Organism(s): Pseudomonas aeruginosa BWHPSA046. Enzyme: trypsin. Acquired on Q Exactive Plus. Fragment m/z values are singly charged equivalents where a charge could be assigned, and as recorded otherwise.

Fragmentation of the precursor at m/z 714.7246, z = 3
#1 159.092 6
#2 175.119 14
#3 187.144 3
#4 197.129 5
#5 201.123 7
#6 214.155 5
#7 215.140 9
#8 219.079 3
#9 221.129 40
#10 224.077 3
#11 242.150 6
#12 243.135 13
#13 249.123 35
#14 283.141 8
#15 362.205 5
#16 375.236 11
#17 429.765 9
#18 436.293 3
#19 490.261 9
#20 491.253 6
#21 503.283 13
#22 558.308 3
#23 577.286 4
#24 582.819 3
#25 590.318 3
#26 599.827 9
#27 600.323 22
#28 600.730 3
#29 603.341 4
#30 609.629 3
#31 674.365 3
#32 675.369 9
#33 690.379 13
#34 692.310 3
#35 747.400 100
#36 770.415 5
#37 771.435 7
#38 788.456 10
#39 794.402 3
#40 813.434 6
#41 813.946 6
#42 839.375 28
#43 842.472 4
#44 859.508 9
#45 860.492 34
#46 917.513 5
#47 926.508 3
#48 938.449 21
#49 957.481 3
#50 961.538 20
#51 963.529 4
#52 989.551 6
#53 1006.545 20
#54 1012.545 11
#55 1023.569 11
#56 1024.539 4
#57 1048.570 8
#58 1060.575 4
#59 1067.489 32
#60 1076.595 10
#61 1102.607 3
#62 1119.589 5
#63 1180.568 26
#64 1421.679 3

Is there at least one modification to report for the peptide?
Yes, the following: oxidation on M9.

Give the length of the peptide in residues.
20 residues.

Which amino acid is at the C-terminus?
R = arginine.

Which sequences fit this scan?
QLVLHTLAM[Oxidation]ASTIGSLDSIR - 0.99

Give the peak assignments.
747.400: y7; 860.492: y8; 961.538: y9; 1006.545: b9-NH3; 175.119: y1; 690.379: y6; 503.283: b9-H2O^2+; 1023.569: b9; 375.236: y3; 1076.595: b10-H2O; 215.140: internal-TL; 490.261: y4; 859.508: b8-NH3; 429.765: b8-H2O^2+; 1048.570: y10; 201.123: internal-SL; 242.150: b2; 770.415: b15^2+; 214.155: a2; 197.129: internal-TL-H2O; 1119.589: y11; 842.472: y8-H2O; 603.341: y5; 436.293: b4-H2O; 187.144: internal-TL-CO; 219.079: internal-AM[Oxidation]